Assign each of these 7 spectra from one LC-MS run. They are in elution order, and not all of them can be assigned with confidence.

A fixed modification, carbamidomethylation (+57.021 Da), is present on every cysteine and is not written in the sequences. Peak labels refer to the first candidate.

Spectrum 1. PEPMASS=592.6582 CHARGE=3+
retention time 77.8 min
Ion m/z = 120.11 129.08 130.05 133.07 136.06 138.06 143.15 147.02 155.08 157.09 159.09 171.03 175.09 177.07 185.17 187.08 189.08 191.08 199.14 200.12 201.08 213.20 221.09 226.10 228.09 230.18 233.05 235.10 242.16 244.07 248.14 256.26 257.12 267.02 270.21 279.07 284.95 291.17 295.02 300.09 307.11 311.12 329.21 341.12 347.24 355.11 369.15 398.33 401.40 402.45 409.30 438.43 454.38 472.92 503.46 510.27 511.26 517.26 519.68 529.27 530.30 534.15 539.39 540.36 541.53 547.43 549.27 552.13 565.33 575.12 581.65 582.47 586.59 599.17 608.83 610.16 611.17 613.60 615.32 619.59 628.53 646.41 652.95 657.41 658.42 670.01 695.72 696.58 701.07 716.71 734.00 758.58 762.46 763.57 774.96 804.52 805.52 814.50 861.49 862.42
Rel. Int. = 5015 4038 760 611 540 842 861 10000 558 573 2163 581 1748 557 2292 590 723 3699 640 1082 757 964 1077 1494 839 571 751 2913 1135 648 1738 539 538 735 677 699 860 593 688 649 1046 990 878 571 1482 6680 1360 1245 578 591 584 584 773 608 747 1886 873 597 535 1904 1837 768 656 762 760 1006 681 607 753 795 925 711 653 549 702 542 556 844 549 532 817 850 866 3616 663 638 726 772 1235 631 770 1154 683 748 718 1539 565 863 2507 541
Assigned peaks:
| m/z | ion |
|---|---|
| 147.02 | y1 |
| 248.14 | y2 |
| 347.24 | y3 |
| 510.27 | y4 |
| 657.41 | y5 |
| 804.52 | y6 |
| 861.49 | y7 |
| 242.16 | b2 |
| 355.11 | b3 |
| 454.38 | b4 |
| 628.53 | b6 |
| 814.50 | b8 |
| 129.08 | y1-H2O |
| 329.21 | y3-H2O or y5^2 |
| 120.11 | immonium F |
| 136.06 | immonium Y |
| 511.26 | y4 iso1 |
| 658.42 | y5 iso1 |
| 805.52 | y6 iso1 |
| 862.42 | y7 iso1 |
What it could be:
- IKLVSSADTGFFYVTK: very strong

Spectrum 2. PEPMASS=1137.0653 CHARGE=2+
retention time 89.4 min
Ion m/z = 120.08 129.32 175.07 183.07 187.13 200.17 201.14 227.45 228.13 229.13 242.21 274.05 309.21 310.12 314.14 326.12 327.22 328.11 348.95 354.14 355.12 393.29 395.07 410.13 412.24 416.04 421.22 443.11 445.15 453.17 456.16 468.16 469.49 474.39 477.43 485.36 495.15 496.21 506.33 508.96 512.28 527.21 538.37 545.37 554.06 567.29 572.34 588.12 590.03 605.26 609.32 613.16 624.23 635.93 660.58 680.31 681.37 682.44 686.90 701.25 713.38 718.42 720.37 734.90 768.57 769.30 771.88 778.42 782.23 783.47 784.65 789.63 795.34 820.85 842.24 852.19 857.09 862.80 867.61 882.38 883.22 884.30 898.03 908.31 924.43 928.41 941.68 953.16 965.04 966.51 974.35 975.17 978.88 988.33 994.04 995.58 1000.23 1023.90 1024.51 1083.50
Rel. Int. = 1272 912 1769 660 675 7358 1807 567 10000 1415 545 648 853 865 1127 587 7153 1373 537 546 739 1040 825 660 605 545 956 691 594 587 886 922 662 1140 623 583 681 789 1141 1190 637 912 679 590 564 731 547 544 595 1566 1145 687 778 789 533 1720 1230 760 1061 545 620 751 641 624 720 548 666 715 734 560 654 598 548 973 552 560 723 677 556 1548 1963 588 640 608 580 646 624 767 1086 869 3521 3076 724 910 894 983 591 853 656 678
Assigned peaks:
| m/z | ion |
|---|---|
| 175.07 | y1 |
| 421.22 | y3 |
| 609.32 | y5 |
| 680.31 | y6 |
| 795.34 | y7 |
| 882.38 | y8 |
| 995.58 | y9 |
| 974.35 | y18^2 |
| 228.13 | b2 |
| 327.22 | b3 |
| 778.42 | y7-NH3 |
| 309.21 | b3-H2O |
| 310.12 | b3-NH3 |
| 200.17 | a2 |
| 120.08 | immonium F |
What it could be:
- NIVPSFYAGQNSISDASTFVR: very strong

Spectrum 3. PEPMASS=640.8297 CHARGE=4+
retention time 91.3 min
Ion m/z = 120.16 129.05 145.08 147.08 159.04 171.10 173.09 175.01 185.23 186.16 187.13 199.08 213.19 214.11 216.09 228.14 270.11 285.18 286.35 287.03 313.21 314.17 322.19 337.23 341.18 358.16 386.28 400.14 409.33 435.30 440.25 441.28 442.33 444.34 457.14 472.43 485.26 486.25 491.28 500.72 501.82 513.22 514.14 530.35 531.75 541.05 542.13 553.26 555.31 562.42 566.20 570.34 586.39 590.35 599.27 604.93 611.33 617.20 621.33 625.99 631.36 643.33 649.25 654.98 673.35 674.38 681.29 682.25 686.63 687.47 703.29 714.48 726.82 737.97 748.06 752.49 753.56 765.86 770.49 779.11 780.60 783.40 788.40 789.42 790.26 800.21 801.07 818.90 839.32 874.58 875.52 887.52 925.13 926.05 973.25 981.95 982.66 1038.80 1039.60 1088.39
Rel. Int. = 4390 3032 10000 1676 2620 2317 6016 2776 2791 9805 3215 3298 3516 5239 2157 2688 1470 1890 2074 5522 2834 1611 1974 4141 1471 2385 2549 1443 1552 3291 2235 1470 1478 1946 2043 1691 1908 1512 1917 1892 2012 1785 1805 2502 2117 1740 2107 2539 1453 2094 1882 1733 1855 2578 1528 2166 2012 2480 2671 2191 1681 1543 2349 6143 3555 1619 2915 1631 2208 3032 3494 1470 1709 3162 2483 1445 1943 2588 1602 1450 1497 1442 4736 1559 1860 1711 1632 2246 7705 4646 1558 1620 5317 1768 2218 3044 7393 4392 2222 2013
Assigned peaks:
| m/z | ion |
|---|---|
| 175.01 | y1 |
| 322.19 | y2 |
| 435.30 | y3 |
| 673.35 | y5 |
| 337.23 | y5^2 |
| 788.40 | y6 |
| 887.52 | y7 |
| 444.34 | y7^2 |
| 765.86 | y13^2 |
| 839.32 | y14^2 |
| 874.58 | y15^2 |
| 925.13 | y16^2 |
| 981.95 | y17^2 |
| 654.98 | y17^3 |
| 1038.80 | y18^2 |
| 173.09 | b2 |
| 287.03 | b3 |
| 386.28 | b4 |
| 485.26 | b5 |
| 555.31 | y4-NH3 |
| 270.11 | b3-NH3 |
| 145.08 | a2 |
| 358.16 | a4 |
| 570.34 | a6 |
| 120.16 | immonium F |
| 674.38 | y5 iso1 |
| 789.42 | y6 iso1 |
What it could be:
- TANVVLNTAFGHETFAVDTHIFR: very strong

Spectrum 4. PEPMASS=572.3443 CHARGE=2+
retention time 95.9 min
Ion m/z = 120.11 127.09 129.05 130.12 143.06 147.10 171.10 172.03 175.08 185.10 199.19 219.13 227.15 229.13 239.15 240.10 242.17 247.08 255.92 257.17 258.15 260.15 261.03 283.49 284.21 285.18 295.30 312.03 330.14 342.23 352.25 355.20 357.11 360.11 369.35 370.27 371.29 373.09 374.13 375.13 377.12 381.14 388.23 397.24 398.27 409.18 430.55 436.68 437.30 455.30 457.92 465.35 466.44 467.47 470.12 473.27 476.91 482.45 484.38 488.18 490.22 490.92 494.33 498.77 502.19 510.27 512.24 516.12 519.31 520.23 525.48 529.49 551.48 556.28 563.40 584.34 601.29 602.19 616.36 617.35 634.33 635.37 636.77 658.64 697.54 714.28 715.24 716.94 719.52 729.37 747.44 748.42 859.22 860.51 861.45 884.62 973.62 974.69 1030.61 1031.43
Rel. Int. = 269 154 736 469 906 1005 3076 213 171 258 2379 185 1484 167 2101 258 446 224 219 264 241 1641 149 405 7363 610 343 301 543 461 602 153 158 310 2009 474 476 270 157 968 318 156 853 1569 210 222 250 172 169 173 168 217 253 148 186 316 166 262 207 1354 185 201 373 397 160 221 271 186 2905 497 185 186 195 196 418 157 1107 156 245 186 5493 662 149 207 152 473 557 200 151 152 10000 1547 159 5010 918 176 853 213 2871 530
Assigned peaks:
| m/z | ion |
|---|---|
| 147.10 | y1 |
| 260.15 | y2 |
| 388.23 | y3 |
| 519.31 | y4 |
| 634.33 | y5 |
| 747.44 | y6 |
| 860.51 | y7 |
| 973.62 | y8 |
| 1030.61 | y9 |
| 171.10 | b2 |
| 284.21 | b3 |
| 397.24 | b4 |
| 129.05 | y1-H2O |
| 242.17 | y2-H2O |
| 371.29 | y3-NH3 |
| 616.36 | y5-H2O |
| 143.06 | a2 |
| 369.35 | a4 |
| 563.40 | prec-H2O^2 |
| 398.27 | b4 iso1 |
| 520.23 | y4 iso1 |
| 635.37 | y5 iso1 |
| 748.42 | y6 iso1 |
| 861.45 | y7 iso1 |
| 974.69 | y8 iso1 |
| 1031.43 | y9 iso1 |
What it could be:
- IGLLLDMQLK: very strong

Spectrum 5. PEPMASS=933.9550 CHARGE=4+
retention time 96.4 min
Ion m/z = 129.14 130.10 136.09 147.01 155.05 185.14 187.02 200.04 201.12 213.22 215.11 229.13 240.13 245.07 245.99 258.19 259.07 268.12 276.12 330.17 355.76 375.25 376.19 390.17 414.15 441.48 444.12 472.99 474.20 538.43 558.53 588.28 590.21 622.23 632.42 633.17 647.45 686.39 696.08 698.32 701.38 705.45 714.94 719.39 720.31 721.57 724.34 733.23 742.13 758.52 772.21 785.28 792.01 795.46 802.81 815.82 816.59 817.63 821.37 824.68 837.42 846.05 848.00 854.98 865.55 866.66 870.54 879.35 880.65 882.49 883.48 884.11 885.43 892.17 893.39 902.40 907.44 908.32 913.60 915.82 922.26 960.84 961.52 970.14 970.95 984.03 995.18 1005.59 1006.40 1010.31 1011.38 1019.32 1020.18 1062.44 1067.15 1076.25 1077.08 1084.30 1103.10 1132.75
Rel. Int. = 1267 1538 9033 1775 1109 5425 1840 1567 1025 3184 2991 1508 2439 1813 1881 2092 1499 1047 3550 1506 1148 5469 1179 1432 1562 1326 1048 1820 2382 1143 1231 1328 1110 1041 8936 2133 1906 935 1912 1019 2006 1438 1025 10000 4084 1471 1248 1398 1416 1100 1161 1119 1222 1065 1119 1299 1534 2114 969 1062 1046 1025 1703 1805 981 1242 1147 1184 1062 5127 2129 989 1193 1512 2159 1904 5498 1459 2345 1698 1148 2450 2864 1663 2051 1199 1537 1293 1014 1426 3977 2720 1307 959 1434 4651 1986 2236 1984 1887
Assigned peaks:
| m/z | ion |
|---|---|
| 276.12 | y2 |
| 375.25 | y3 |
| 632.42 | y6 |
| 719.39 | y7 |
| 882.49 | y8 |
| 1011.38 | y9 |
| 213.22 | b2 |
| 854.98 | b15^2 |
| 970.14 | b17^2 |
| 1076.25 | b19^2 |
| 1132.75 | b20^2 |
| 129.14 | y1-H2O |
| 130.10 | y1-NH3 |
| 258.19 | y2-H2O |
| 701.38 | y7-H2O |
| 185.14 | a2 |
| 136.09 | immonium Y |
| 376.19 | y3 iso1 |
| 720.31 | y7 iso1 |
| 883.48 | y8 iso1 |
What it could be:
- VLFGEDEDGKKTEPYETVIIDVDEEYSGTVVEK: strong

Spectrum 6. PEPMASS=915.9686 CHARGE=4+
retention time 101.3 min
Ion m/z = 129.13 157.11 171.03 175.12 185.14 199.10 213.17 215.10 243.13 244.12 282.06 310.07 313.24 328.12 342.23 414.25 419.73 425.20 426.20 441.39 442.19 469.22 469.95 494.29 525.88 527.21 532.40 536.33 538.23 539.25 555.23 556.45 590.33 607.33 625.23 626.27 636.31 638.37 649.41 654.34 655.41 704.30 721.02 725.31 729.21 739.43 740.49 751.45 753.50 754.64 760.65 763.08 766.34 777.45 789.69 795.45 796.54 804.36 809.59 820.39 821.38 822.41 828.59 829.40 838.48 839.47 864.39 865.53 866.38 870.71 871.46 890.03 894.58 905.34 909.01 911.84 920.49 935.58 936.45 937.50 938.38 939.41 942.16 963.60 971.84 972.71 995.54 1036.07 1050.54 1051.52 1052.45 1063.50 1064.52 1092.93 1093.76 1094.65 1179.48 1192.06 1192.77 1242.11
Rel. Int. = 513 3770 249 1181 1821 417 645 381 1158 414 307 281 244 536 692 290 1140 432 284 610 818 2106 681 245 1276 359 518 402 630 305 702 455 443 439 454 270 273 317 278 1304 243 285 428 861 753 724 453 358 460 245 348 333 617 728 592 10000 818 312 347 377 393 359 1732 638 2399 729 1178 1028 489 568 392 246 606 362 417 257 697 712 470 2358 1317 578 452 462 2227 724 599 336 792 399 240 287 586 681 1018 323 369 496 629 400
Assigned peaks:
| m/z | ion |
|---|---|
| 175.12 | y1 |
| 536.33 | y4 |
| 649.41 | y5 |
| 777.45 | y7 |
| 864.39 | y8 |
| 935.58 | y9 |
| 971.84 | y17^2 |
| 1036.07 | y18^2 |
| 795.45 | y22^3 |
| 185.14 | b2 |
| 625.23 | b6 |
| 739.43 | b7 |
| 838.48 | b8 |
| 419.73 | b8^2 |
| 937.50 | b9 |
| 469.22 | b9^2 |
| 1050.54 | b10 |
| 525.88 | b10^2 |
| 607.33 | b6-H2O |
| 820.39 | b8-H2O |
| 821.38 | b8-NH3 |
| 920.49 | b9-NH3 |
| 157.11 | a2 or y1-H2O |
| 740.49 | b7 iso1 |
| 839.47 | b8 iso1 |
| 936.45 | y9 iso1 |
| 938.38 | b9 iso1 |
| 1051.52 | b10 iso1 |
What it could be:
- SPPDDLNVVIEVPTGGEPVKYEFDKASGALFVDR: moderate
- SPPDDINVVIEVPTGGEPVKYEFDKASGALFVDR: very weak
The sequence fits with Ile and with Leu.

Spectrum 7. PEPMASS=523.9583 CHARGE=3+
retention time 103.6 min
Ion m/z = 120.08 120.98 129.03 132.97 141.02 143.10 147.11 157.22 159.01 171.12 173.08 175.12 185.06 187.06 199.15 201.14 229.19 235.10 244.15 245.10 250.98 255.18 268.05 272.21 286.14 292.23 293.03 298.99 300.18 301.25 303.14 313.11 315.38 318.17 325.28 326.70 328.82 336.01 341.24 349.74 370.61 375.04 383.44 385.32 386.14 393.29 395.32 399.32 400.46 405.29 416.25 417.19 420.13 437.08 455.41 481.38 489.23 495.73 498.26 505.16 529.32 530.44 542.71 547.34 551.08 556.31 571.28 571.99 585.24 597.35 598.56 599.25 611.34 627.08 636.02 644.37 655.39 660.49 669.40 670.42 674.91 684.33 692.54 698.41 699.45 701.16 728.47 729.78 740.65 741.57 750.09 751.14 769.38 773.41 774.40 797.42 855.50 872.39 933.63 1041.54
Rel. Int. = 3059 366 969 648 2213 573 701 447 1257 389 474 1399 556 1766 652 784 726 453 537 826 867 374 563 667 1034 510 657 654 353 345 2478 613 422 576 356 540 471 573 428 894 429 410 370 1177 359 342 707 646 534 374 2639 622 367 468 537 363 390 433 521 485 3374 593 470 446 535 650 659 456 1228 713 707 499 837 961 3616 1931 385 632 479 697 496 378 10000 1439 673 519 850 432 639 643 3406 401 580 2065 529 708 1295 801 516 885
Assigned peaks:
| m/z | ion |
|---|---|
| 175.12 | y1 |
| 303.14 | y2 |
| 416.25 | y3 |
| 529.32 | y4 |
| 644.37 | y5 |
| 773.41 | y6 |
| 872.39 | y7 |
| 636.02 | y10^2 |
| 692.54 | y11^2 |
| 750.09 | y12^2 |
| 187.06 | b2 |
| 585.24 | b5 |
| 349.74 | b6^2 |
| 797.42 | b7 |
| 1041.54 | b9 |
| 286.14 | y2-NH3 |
| 627.08 | y10-H2O^2 |
| 159.01 | a2 |
| 698.41 | b6 or b12^2 |
| 417.19 | y3 iso1 |
| 530.44 | y4 iso1 |
| 774.40 | y6 iso1 |
What it could be:
- ADLERLVEDLIQR: very strong

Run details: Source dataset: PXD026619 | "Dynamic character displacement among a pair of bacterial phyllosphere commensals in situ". Species in the dataset: Rhizobium sp. Leaf68 and Sphingomonas sp. Leaf257. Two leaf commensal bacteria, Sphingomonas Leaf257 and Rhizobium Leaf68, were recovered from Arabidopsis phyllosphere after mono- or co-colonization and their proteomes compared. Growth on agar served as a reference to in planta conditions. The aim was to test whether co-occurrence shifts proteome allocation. Digest: trypsin. Fragmentation by HCD; spectra measured on Orbitrap Fusion. Expect fragment mass errors of up to 0.5 m/z.